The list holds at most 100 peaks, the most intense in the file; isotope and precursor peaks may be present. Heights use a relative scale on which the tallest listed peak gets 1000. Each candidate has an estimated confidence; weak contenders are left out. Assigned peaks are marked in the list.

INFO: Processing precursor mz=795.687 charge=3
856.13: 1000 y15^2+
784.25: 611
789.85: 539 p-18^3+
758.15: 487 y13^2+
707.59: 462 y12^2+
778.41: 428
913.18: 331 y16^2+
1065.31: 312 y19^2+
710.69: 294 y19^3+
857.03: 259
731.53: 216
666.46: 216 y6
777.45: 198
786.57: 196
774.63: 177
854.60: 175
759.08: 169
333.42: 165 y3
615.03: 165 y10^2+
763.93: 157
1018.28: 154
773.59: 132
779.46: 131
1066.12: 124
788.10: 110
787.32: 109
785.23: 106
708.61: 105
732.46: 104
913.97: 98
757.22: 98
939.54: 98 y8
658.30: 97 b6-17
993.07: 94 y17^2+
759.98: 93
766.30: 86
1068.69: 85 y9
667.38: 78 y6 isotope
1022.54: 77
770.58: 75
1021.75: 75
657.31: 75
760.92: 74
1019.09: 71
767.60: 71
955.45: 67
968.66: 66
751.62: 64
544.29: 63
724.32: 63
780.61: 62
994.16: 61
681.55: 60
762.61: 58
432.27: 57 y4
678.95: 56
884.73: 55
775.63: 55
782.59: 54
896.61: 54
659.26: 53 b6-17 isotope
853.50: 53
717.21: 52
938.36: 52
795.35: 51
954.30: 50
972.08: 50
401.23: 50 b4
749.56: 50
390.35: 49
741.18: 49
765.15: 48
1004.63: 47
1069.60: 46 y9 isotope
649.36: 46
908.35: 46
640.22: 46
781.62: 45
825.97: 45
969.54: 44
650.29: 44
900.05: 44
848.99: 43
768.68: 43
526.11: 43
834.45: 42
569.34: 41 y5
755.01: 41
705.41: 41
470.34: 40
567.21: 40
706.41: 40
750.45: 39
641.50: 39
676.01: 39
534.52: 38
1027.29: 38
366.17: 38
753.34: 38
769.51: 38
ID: QQSGC(cam)NPVTGQC(cam)EC(cam)LPHVTGR
Probability correct: 99%
Could also be: none found
PTMs: carbamidomethylation on C5, carbamidomethylation on C12 and carbamidomethylation on C14; Protein match: Laminin subunit gamma-1 (LAMC1, F7CV04); Location: 897-917; Protein's organism: Equus caballus

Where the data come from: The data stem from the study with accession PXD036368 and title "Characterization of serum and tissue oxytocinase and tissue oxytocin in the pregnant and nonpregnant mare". In terms of species, the sample is from Equus caballus. Digest: trypsin. Data were collected on Orbitrap Fusion. Low-resolution MS/MS; allow 0.5 m/z on fragment masses.